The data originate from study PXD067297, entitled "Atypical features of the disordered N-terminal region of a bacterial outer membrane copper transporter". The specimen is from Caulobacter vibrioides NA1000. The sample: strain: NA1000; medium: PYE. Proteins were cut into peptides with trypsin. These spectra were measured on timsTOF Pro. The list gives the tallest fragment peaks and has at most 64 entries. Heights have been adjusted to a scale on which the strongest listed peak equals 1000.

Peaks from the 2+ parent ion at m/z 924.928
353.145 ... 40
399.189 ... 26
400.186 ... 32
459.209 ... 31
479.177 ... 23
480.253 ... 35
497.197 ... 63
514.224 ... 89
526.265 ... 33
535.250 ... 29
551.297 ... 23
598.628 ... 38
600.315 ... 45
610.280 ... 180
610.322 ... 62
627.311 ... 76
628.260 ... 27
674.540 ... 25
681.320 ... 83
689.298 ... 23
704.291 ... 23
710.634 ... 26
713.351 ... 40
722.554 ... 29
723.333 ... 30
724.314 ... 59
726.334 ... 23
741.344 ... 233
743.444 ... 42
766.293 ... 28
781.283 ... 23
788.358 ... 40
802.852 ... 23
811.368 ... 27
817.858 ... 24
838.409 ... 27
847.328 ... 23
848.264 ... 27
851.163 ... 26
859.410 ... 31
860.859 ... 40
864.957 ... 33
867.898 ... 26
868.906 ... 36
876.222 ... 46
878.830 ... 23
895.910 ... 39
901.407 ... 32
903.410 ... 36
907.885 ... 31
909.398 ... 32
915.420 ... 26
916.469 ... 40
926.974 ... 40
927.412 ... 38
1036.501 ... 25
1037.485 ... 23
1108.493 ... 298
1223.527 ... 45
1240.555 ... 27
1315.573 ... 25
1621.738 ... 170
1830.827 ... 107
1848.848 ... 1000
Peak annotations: 681.320: y6, 1108.493: y10, 1621.738: y16, 811.368: y16++, 867.898: y17++ +I, 514.224: b6, 627.311: b7 +L, 741.344: b8 +N, 838.409: b9 +P, 1315.573: b13, 802.852: y16-NH3++, 497.197: b6-NH3, 610.280: b7-NH3, 723.333: b8-H2O, 724.314: b8-NH3, 713.351: a8, 1848.848: p
Matches:
  NIGGDGLNPNTDFSQGSR, probability 90%
Molecular formula: C75H117N25O30; Calculated mass: 1847.8398 Da; Bond coverage: 8 of 17; From protein: TonB-dependent outer membrane receptor ChvT (chvT, A0A0H3CCA6); Position in protein: 347-364; Species: Caulobacter vibrioides; Measured neutral mass: 1847.841 Da; Specificity: one end was not made by the enzyme; Order taken from the database: G3-G6, N10-D12, S14-R18